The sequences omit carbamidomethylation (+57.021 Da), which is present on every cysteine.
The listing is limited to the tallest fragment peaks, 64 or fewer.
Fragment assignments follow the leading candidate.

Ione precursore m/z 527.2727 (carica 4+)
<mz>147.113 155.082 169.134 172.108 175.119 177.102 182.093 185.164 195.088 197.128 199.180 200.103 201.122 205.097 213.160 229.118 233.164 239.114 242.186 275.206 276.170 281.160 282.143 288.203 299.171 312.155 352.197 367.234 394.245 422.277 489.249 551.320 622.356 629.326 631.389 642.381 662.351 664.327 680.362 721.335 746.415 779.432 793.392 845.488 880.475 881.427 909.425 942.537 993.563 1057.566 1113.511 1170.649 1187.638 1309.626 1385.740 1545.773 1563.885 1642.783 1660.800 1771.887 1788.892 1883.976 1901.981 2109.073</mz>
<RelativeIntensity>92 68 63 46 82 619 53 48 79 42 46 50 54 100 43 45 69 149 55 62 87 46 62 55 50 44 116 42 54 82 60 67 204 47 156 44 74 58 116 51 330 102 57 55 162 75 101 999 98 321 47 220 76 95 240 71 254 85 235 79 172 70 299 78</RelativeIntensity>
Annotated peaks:
m/z 147.113: y_1
m/z 275.206: y_2
m/z 422.277: y_3
m/z 551.320: y_4
m/z 680.362: y_5
m/z 779.432: y_6
m/z 880.475: y_7
m/z 993.563: y_8
m/z 1187.638: y_10
m/z 1385.740: y_12
m/z 1545.773: y_13
m/z 1660.800: y_14
m/z 1788.892: y_15
m/z 1901.981: y_16
m/z 205.097: b_2
m/z 721.335: b_6
m/z 1113.511: b_10
m/z 664.327: b_12 2+
m/z 662.351: y_5-H2O
m/z 1642.783: y_14-H2O
m/z 1771.887: y_15-NH3
m/z 1883.976: y_16-H2O
m/z 1309.626: b_12-H2O
m/z 177.102: a_2
m/z 195.088: internal-GH
m/z 201.122: internal-TV
m/z 229.118: internal-VE
m/z 242.186: internal-LK
m/z 276.170: internal-FK
m/z 352.197: internal-HLT
Sequence: GFLKDCPTGHLTVEEFKK
Match confidence: 99%
Elemental formula: C95H148N24O28S | Theoretical neutral mass: 2105.0616 Da | Precursor error: +0.1 ppm | Bonds covered: 14 of 17 | Measured neutral mass: 2105.062 Da | Stretches of unproven order: G1-F2, P7-T8, G9-H10

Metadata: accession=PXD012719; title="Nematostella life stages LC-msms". Origin (species): Nematostella vectensis. The digest was prepared with trypsin. Instrument = Q Exactive. Note that fragments of known charge are reported as if singly charged.